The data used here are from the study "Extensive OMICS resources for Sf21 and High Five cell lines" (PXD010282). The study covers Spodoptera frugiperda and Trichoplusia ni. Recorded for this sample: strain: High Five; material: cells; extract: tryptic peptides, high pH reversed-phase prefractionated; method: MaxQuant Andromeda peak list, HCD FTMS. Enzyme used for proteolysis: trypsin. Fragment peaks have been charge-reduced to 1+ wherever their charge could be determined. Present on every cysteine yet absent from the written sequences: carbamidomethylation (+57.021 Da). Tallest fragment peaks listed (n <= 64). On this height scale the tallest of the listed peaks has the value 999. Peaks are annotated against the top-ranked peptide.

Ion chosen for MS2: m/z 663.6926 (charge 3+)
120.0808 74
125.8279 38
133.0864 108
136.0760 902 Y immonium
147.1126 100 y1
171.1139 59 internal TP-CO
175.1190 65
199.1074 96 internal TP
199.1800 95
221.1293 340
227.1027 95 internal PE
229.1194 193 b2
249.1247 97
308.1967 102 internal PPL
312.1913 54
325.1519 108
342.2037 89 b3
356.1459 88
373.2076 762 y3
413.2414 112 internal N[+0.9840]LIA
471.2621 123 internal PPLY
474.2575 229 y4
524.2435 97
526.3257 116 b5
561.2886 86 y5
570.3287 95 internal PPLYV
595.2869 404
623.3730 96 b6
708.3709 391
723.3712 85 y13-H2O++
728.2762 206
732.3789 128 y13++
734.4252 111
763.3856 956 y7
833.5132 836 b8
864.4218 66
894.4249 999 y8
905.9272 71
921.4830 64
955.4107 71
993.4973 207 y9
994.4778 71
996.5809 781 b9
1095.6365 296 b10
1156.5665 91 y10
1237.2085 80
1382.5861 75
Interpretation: IN[+0.9840]LIAPPLYVMTTSTPEK
Certainty: 0.98
Modifications: deamidation on N2
Formula: C91H149N19O28S
Calculated mass: 1988.0540 Da
Share of listed intensity explained: 73%
Bonds covered: 12 of 17
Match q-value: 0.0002
Measured neutral mass: 1988.056 Da
Order taken from the database: I1-N2, I4-A5, P7-L8, P16-E17